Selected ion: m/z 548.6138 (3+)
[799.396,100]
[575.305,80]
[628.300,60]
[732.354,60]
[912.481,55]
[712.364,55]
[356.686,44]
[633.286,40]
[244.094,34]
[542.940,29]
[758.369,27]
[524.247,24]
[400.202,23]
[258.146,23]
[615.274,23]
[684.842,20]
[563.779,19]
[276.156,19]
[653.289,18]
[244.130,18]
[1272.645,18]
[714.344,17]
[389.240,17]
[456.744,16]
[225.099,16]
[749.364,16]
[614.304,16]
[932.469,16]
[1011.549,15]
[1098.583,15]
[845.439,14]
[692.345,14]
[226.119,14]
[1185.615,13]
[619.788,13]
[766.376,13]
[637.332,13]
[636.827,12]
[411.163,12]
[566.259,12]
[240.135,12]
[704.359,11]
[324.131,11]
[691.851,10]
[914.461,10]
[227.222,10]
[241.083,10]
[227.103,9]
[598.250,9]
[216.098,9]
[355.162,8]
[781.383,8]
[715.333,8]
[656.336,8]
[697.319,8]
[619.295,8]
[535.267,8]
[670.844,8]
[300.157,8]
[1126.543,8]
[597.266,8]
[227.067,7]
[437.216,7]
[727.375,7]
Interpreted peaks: 216.098 int(QS) | 225.099 int(SH) | 226.119 b2-H2O | 227.103 b2-NH3 | 244.094 int(DQ) | 244.130 b2 | 258.146 y2-H2O | 276.156 y2 | 300.157 int(GEL) | 324.131 int(HGE) | 355.162 b3-NH3 | 356.686 y6++ | 389.240 y3 | 400.202 y7++ | 411.163 int(SHGE) | 437.216 int(HGEL) | 456.744 y8++ | 535.267 b10++ | 542.940 precursor-NH3+++ | 563.779 b11++ | 575.305 y5 | 615.274 b6-H2O | 619.295 b12-H2O++ | 619.788 b12-NH3++ | 628.300 b12++ | 633.286 b6 | 636.827 y12++ | 637.332 y12++ isotope | 684.842 b13++ | 691.851 y13-H2O++ | 692.345 y13-NH3++ | 704.359 a7 | 712.364 y6 | 714.344 b7-H2O | 715.333 b7-NH3 | 732.354 b7 | 749.364 b14++ | 758.369 y14++ | 781.383 y7-H2O | 799.396 y7 | 845.439 b8 | 912.481 y8 | 914.461 b9-H2O | 932.469 b9 | 1011.549 y9 | 1098.583 y10 | 1126.543 b11 | 1185.615 y11 | 1272.645 y12
Top candidate: KDQSSSVLSHGELEK
Probability correct: 99%
Source protein: Myosin-9 isoform X1 (myh9b, A0AC58J082)
Protein's organism: Danio rerio
Measured neutral mass: 1642.820 Da
Residues the ladder does not order: none

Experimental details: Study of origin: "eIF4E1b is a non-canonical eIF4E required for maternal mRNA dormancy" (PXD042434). The origin of the sample is Danio rerio. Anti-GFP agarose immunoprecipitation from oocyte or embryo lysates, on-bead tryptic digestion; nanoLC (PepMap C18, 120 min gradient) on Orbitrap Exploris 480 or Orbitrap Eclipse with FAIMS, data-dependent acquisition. The digestion used trypsin. Fragmentation | HCD.